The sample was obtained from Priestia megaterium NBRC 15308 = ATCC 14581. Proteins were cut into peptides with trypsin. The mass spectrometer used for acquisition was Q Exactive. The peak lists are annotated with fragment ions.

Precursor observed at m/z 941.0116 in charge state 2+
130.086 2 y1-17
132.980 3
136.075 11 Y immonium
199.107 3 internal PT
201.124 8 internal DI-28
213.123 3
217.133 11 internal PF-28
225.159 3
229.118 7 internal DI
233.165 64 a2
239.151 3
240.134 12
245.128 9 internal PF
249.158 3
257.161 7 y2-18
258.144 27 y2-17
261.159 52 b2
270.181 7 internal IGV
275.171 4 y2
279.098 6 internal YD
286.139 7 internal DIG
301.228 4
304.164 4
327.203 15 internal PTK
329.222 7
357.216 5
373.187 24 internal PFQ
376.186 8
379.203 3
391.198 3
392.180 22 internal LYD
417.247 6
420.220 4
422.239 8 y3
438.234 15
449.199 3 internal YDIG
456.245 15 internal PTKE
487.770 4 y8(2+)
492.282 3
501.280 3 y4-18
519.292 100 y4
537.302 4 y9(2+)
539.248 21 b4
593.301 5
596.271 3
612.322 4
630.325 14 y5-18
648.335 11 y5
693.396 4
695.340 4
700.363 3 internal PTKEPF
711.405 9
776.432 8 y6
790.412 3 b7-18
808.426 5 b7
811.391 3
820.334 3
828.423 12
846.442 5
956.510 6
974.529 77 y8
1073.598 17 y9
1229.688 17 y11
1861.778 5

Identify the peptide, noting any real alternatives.
FLYDIGVVPTKEPFQK (0.99)

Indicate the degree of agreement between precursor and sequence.
The deviation from the calculated m/z of 941.0115 is +0.1 ppm.

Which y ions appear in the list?
y2, y3, y4, y5, y6, y8, y9 and y11.

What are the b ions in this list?
b2, b4 and b7.

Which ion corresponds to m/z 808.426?
At m/z 808.426: b7, corresponding to the first 7 residues (FLYDIGV), charge 1+.